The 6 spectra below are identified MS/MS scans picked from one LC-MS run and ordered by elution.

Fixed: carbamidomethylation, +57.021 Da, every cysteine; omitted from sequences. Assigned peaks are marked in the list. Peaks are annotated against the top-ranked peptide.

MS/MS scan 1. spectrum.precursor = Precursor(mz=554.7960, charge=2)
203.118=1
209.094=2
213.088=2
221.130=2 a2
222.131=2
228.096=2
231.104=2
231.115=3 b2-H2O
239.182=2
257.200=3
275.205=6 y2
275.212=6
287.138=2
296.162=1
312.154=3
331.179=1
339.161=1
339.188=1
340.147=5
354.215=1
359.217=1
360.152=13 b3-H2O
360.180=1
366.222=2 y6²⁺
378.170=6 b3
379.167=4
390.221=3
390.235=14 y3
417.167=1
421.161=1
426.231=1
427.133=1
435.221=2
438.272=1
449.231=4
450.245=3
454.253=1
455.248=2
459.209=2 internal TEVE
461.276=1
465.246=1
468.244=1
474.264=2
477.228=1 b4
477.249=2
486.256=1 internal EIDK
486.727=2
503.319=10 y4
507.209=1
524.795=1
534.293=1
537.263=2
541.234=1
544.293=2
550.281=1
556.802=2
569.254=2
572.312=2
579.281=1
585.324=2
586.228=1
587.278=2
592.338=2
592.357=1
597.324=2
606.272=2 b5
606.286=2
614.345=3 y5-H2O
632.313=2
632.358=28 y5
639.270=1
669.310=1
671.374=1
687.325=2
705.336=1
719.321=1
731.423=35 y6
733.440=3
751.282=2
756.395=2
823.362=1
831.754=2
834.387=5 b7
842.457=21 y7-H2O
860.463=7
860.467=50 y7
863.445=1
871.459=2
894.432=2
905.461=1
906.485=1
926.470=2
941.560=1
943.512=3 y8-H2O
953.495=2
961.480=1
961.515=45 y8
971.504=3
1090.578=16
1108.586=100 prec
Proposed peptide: FTEVEIDKK - 0.99
Monoisotopic mass: 1107.5812 Da; Backbone bonds with an ion: 7 of 8; Source protein: Alpha-1,3-galactosidase B (glaB, B2UNU8); Position in protein: 347-355

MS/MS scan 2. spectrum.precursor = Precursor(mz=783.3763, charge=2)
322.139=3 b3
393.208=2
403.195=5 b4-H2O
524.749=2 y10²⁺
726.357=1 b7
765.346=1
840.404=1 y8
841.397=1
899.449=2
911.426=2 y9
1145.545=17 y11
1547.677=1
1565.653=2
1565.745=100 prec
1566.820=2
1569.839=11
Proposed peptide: YGTVPHAGFGAGFER - 0.90
Monoisotopic mass: 1564.7423 Da; Backbone bonds with an ion: 5 of 14; Source protein: Asparagine--tRNA ligase (asnS, B2UPZ1); Position in protein: 416-430

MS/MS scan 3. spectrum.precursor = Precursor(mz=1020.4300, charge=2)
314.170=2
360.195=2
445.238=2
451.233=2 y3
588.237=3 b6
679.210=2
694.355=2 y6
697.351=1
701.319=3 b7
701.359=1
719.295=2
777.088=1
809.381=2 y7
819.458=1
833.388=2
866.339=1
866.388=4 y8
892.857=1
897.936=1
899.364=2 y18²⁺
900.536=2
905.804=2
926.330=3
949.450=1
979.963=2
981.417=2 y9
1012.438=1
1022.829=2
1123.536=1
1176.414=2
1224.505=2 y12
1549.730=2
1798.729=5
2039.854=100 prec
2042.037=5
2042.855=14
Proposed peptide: LEGACGIDDGADGDGSVEFR - 0.90
Monoisotopic mass: 2038.8538 Da; Backbone bonds with an ion: 9 of 19; Source protein: Alpha-1,3-galactosidase B (glaB, B2UNU8); Position in protein: 129-148

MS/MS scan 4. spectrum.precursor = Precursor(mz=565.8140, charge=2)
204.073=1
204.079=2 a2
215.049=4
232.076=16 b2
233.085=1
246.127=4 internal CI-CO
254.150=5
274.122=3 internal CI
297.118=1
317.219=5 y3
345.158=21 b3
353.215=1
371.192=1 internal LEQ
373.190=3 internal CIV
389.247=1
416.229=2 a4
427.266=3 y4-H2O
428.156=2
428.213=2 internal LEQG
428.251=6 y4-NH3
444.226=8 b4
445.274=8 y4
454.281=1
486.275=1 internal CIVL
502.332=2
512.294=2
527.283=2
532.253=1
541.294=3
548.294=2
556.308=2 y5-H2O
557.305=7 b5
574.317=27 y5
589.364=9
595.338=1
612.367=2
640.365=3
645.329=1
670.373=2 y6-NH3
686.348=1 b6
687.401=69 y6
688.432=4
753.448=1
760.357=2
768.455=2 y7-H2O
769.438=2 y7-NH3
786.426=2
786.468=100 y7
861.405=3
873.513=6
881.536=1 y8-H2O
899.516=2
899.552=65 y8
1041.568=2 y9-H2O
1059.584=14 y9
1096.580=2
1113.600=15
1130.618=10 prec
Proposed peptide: ACIVLEQGLK - 0.99
Monoisotopic mass: 1129.6165 Da; Backbone bonds with an ion: 7 of 9; Source protein: Pseudouridine synthase (Amuc_0242, B2UMD6); Position in protein: 184-193
Probable co-eluting peptide: QMGQVSLLTR, charge 2, m/z 566.81; its peaks: 389.247 = y3, 502.332 = y4, 589.364 = y5, 688.432 = y6, 873.513 = y8

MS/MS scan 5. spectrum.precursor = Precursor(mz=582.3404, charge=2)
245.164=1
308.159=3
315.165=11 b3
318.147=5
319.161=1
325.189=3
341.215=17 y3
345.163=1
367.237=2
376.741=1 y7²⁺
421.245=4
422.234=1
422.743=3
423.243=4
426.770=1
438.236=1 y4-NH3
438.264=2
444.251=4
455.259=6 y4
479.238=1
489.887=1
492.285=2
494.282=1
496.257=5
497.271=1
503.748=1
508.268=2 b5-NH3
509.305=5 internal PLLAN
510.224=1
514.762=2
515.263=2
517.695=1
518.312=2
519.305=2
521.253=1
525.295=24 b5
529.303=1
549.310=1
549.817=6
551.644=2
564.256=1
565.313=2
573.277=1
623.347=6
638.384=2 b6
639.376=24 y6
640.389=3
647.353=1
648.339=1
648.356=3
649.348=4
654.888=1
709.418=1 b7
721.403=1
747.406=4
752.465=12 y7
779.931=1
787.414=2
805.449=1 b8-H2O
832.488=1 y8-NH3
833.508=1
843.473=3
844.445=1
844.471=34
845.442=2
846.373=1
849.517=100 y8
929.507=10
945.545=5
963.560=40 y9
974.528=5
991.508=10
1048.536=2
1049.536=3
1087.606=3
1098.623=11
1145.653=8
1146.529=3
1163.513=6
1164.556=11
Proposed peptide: SLNPLLANPPK - 0.99
Monoisotopic mass: 1162.6710 Da; Backbone bonds with an ion: 7 of 10; Source protein: Ribonuclease R (rnr, B2UQL2); Position in protein: 587-597
Probable co-eluting peptide: IGM[+15.9949]PVEVIMR, charge 2, m/z 580.81; its peaks: 318.147 = b3, 518.312 = y4, 647.353 = y5, 843.473 = y7

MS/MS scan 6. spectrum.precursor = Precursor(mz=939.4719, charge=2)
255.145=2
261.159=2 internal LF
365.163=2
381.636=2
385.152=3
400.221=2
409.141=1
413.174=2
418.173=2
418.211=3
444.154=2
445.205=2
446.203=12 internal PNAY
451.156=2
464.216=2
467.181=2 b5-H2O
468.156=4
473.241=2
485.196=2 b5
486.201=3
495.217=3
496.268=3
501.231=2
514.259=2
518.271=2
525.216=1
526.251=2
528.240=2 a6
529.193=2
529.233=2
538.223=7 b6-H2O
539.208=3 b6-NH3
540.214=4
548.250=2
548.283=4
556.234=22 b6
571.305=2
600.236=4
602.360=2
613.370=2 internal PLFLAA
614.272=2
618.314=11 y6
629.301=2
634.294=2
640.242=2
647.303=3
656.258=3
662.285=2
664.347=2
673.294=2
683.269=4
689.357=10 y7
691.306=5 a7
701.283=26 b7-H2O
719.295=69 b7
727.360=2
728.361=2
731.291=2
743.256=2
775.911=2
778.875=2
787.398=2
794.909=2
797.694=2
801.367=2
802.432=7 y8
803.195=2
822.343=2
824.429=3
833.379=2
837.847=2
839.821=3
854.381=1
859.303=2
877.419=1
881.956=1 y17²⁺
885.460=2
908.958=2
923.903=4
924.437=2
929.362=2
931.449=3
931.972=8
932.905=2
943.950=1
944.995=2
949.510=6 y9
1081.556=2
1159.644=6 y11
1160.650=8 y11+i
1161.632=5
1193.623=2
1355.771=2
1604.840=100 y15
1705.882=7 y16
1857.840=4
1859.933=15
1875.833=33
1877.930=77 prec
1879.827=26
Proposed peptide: DGTPNAYPLFLAAQNASK - 0.99
Monoisotopic mass: 1876.9319 Da; Backbone bonds with an ion: 10 of 17; Source protein: DNA polymerase III, delta subunit (Amuc_0811, B2UQA9); Position in protein: 330-347

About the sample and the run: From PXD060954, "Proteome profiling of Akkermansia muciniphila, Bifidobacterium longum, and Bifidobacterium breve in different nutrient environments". The analysed material came from Akkermansia muciniphila ATCC BAA-835. Protease: trypsin. What were the spectra measured on? timsTOF Pro.